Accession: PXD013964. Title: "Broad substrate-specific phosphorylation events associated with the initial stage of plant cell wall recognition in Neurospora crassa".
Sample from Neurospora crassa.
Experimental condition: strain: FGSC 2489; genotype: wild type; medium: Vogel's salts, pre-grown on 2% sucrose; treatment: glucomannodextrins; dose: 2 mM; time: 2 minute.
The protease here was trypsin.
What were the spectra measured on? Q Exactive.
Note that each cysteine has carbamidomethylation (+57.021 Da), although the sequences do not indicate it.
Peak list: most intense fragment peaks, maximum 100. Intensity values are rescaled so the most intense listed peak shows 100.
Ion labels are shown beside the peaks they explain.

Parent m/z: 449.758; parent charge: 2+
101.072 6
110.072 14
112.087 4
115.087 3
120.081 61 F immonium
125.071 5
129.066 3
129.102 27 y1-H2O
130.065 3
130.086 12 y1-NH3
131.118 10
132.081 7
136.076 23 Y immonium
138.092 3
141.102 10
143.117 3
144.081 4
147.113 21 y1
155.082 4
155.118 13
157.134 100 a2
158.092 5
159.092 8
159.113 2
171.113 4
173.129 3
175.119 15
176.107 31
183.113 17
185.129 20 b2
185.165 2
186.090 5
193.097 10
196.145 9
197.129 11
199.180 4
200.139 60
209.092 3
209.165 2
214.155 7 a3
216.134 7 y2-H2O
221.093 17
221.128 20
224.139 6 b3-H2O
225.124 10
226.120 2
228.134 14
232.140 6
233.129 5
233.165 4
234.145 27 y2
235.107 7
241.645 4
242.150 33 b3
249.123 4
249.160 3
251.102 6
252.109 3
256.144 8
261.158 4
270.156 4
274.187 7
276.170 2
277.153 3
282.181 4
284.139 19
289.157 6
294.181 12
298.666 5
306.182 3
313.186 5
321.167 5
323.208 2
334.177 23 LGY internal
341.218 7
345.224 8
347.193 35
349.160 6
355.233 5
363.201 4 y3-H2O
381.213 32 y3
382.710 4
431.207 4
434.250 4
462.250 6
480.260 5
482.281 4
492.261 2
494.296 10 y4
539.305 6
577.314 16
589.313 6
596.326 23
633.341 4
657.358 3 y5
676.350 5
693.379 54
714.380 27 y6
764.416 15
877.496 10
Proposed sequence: ALGYIFSK
Match probability: 99%
Close rivals: n/a
Mods: none; Formula: C44H67N9O11; Bond coverage: 6 of 7; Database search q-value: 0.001; Source protein: assimilatory sulfite reductase (NADPH) (cys-2, Q7RZE3); Residues: 75-82; Taxon: Neurospora crassa; Measured neutral mass: 897.501 Da; Specificity: one end was not made by the enzyme